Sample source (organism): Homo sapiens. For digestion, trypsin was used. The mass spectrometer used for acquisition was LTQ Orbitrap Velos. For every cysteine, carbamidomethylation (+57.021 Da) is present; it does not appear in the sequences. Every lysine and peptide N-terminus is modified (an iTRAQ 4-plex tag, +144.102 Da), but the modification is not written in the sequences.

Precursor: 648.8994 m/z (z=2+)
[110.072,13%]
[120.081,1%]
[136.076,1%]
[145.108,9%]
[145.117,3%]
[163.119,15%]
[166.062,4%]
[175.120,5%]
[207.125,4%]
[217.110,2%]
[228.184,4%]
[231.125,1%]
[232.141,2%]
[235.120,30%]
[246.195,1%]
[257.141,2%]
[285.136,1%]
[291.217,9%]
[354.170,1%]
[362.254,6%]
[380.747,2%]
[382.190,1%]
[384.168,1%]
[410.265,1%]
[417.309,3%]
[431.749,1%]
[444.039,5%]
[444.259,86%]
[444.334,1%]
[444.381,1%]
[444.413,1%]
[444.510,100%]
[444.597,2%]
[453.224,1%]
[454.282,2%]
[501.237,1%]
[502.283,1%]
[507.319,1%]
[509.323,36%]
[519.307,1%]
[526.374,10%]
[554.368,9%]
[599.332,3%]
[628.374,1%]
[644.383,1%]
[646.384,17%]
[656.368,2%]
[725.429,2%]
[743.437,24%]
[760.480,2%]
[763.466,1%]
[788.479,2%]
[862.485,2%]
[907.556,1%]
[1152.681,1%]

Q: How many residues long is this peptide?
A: Residues: 7.

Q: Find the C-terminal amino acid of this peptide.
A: K = lysine.

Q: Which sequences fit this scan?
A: {"KHPHFAK": 0.99}

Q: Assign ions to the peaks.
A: y(1) 291.217, y(2) 362.254, y(3) 509.323, y(4) 646.384, y(5) 743.437, b(1) 417.309, b(2) 554.368, b(4) 788.479, y(4)-H2O 628.374, a(2) 526.374, int PHF 382.190, int PHFA 453.224, immonium H 110.072, immonium F 120.081

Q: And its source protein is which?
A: Hexokinase-2 (HK2, P52789), residues 419 to 425.

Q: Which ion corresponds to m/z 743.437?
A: m/z 743.437 is labelled y(5), which refers to the last 5 residues (PHFAK), charge 1+.

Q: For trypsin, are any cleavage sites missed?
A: The count is 1, after K1.

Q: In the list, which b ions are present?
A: b1, b2 and b4.